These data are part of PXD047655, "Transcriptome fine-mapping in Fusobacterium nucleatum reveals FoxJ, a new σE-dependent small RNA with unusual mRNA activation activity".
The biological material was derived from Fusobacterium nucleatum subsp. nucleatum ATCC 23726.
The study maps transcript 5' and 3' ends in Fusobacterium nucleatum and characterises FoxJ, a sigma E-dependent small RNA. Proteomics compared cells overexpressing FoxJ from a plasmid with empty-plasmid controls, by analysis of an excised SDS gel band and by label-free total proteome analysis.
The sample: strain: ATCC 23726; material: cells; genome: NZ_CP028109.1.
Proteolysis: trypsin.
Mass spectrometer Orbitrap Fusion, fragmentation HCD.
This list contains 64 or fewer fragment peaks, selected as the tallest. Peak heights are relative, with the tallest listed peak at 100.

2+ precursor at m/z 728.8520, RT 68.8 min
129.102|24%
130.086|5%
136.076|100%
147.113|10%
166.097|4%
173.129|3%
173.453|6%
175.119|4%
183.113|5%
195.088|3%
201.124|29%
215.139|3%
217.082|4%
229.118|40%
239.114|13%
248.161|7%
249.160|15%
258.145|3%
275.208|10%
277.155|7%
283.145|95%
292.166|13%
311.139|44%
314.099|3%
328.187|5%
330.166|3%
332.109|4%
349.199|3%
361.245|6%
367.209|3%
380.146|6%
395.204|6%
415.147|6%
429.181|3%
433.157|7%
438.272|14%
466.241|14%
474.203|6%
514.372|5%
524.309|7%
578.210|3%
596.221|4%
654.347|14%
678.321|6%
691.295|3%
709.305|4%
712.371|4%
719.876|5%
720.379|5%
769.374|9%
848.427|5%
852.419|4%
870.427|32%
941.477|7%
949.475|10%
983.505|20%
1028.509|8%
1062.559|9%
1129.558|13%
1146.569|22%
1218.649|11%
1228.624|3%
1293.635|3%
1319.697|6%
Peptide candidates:
  YFYLTDSEYKK (prob. 99%)
PTMs: none; Mass error: -1.9 ppm; Taxon: Fusobacterium nucleatum; Neutral mass: 1455.689 Da
Peaks accounted for: 136.076 -> immonium Y; 283.145 -> a2; 311.139 -> b2; 870.427 -> y7; 129.102 -> y1-H2O; 1146.569 -> y9; 983.505 -> y8; 249.160 -> int. YL-CO; 654.347 -> y5; 438.272 -> y3; 292.166 -> int. YK; 275.208 -> y2; 147.113 -> y1; 769.374 -> y6; 277.155 -> int. YL; 433.157 -> int. TDSE; 474.203 -> b3; 380.146 -> int. SEY; 130.086 -> y1-NH3; 852.419 -> y7-H2O; 217.082 -> int. TD; 332.109 -> int. DSE; 314.099 -> int. DSE-H2O; 215.139 -> int. LT; 330.166 -> int. LTD; 1293.635 -> y10